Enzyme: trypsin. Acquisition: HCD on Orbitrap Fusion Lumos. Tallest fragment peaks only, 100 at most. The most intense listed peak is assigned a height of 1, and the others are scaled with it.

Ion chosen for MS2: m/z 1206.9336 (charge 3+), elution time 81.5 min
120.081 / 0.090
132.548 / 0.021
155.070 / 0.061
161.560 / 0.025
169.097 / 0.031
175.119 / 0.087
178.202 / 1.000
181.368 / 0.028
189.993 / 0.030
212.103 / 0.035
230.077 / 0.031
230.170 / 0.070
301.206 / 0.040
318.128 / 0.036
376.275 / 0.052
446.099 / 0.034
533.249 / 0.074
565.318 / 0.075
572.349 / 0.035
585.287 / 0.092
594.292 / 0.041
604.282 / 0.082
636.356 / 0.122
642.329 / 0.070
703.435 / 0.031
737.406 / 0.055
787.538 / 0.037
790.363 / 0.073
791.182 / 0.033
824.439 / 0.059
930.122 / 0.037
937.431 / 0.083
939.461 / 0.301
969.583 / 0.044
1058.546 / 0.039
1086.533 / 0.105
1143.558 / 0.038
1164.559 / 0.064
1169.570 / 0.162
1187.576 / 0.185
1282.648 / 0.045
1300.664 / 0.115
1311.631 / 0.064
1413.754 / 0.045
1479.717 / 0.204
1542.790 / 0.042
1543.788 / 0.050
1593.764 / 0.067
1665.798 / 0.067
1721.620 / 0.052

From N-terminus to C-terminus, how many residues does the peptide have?
Residue count: 30.

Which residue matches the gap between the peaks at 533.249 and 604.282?
Observed 71.033, residue mass 71.037, matched to alanine (A).

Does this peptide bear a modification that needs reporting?
Yes, report a TMT 6/10/11-plex tag on the N-terminus.

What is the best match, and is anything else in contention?
[+229.1629]-ATYATSDFTLLELNNAANPAFNLFWAGWDR [0.99]

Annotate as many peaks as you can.
m/z 120.081: immonium F
m/z 169.097: int(PA)
m/z 175.119: y1
m/z 212.103: int(NP)
m/z 230.170: whole tag
m/z 301.206: b1
m/z 533.249: y4
m/z 565.318: b3
m/z 604.282: y5
m/z 636.356: b4
m/z 737.406: b5
m/z 790.363: y6
m/z 824.439: b6
m/z 937.431: y7
m/z 939.461: b7
m/z 1086.533: b8
m/z 1164.559: y9
m/z 1169.570: b9-H2O
m/z 1187.576: b9
m/z 1282.648: b10-H2O
m/z 1300.664: b10
m/z 1311.631: y10
m/z 1413.754: b11
m/z 1479.717: y12
m/z 1542.790: b12
m/z 1543.788: b12 M+1
m/z 1593.764: y13

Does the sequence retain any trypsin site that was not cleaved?
None present.

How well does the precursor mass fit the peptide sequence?
The calculated value is m/z 1206.9334, and the resulting error is +0.2 ppm.